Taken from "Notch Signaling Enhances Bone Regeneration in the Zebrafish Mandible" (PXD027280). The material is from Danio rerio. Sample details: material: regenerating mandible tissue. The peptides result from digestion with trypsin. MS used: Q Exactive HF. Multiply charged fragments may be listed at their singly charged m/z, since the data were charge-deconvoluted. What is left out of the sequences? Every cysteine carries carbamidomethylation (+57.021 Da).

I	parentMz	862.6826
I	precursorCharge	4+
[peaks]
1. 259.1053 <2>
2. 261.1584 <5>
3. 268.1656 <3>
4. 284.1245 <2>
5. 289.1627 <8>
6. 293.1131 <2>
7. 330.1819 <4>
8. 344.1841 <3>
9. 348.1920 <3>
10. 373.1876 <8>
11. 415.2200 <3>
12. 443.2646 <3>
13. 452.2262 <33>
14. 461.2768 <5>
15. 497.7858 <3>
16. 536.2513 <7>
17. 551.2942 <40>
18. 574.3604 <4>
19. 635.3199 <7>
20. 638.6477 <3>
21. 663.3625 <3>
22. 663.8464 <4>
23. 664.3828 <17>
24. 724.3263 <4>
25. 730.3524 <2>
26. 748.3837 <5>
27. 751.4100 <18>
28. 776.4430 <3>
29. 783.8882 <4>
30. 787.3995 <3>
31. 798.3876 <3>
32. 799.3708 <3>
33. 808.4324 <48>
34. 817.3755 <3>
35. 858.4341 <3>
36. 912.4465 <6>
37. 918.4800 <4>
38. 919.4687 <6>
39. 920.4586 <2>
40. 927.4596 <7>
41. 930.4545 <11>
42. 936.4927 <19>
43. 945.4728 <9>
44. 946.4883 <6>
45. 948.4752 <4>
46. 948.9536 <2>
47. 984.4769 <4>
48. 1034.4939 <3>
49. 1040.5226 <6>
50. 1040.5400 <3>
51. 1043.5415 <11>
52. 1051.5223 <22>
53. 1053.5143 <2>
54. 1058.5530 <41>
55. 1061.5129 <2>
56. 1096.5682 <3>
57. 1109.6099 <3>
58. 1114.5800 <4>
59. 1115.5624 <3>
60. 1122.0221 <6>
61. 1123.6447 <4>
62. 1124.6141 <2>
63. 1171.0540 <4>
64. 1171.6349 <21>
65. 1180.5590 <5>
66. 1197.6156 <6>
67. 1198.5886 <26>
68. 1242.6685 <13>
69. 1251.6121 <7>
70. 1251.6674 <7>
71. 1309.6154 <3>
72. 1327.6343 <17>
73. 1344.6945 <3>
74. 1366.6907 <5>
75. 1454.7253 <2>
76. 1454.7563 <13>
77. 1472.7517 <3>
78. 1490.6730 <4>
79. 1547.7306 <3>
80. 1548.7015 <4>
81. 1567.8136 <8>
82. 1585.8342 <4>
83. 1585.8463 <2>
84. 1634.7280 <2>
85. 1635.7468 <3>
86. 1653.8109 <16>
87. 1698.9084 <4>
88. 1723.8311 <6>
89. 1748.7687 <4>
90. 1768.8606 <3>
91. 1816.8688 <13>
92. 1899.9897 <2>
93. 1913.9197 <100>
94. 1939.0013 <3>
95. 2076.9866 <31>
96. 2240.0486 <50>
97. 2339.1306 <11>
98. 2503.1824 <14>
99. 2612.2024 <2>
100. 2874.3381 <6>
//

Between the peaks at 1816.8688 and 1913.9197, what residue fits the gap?
The residue matching the gap of 97.0509 is proline (P), residue mass 97.0528.

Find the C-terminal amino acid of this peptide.
Arginine (R)

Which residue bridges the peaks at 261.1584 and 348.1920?
gap=87.0336; residue=serine (S); residue mass=87.0320

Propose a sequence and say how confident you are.
IFSLLPFQYVYYPYSAEDEQPCLPVRPR, confident

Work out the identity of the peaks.
497.7858 = y8++, 1251.6674 = y10, 1366.6907 = y11, 783.8882 = y13++, 1653.8109 = y14, 1816.8688 = y15, 1913.9197 = y16, 638.6477 = y16+++, 2076.9866 = y17, 2240.0486 = y18, 2339.1306 = y19, 2874.3381 = y23, 261.1584 = b2, 348.1920 = b3, 461.2768 = b4, 574.3604 = b5, 1109.6099 = b9, 948.9536 = y16-NH3++, 2612.2024 = y21-H2O, 330.1819 = b3-H2O, 443.2646 = b4-H2O, 858.4341 = precursor-NH3++++, 373.1876 = int PFQ, 536.2513 = int PFQY, 635.3199 = int PFQYV, 798.3876 = int PFQYVY
Apparently also in the isolation window: KPPTFTDASIIATELLNSGYEFDQGSIVYNR, charge 4, m/z 862.43; its peaks: 289.1627 = y2, 452.2262 = y3, 551.2942 = y4, 664.3828 = y5, 751.4100 = y6, 787.3995 = b7, 808.4324 = y7, 936.4927 = y8, 945.4728 = b9, 1051.5223 = y9, 1058.5530 = b10, 1171.6349 = b11, 1198.5886 = y10, 1242.6685 = b12, 1327.6343 = y11, 1585.8463 = b15